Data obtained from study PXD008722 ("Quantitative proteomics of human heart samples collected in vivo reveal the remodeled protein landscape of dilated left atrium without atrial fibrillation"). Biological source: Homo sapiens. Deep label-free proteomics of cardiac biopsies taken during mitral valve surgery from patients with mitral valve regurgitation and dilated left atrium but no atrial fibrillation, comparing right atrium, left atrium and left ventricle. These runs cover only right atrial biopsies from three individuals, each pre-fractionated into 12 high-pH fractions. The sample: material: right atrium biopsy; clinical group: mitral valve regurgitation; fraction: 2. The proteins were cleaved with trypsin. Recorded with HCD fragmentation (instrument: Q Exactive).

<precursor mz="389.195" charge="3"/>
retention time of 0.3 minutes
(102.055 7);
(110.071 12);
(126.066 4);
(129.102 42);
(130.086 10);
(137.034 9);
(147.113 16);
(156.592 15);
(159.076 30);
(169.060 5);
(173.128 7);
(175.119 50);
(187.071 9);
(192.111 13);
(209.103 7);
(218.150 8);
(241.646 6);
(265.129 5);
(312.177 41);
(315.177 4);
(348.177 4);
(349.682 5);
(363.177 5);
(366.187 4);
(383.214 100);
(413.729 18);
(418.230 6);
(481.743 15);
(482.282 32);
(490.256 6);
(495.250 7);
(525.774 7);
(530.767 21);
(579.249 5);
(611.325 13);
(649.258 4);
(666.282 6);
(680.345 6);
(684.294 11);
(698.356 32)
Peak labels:
| m/z | ion |
|---|---|
| 175.119 | y1 +R |
| 312.177 | y2 +H |
| 156.592 | y2 2+ |
| 383.214 | y3 +A |
| 192.111 | y3 2+ |
| 482.282 | y4 +V |
| 241.646 | y4 2+ |
| 611.325 | y5 +E |
| 698.356 | y6 +S |
| 349.682 | y6 2+ |
| 413.729 | y7 2+ +K |
| 490.256 | y8 2+ +H(+15.99) |
| 525.774 | y9 2+ +A |
| 187.071 | b2 +DA |
| 684.294 | b6 |
| 366.187 | y3-NH3 |
| 680.345 | y6-H2O |
| 481.743 | y8-NH3 2+ |
| 169.060 | b2-H2O |
| 666.282 | b6-H2O |
| 159.076 | a2 |
| 209.103 | AH internal |
| 102.055 | immonium E |
| 110.071 | immonium H |
Rank 1: DAH(+15.99)KSEVAHR
Est. probability: 90%
Molecular formula: C47H76N18O17; Organism: Homo sapiens; Residues whose order the peaks leave open: none